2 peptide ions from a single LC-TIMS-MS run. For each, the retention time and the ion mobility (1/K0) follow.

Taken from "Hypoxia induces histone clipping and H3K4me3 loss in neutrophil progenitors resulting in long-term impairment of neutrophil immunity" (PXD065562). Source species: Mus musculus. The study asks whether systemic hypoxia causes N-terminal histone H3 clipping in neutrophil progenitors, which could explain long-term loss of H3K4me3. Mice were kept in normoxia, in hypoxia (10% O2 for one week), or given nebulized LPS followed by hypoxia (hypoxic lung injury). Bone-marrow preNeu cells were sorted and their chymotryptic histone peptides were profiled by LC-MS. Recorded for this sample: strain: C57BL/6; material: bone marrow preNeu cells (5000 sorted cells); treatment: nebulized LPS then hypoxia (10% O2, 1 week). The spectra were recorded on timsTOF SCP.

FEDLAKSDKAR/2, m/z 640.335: 12.9 min, 1/K0 0.995
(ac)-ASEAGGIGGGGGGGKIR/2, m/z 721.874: 14.3 min, 1/K0 1.120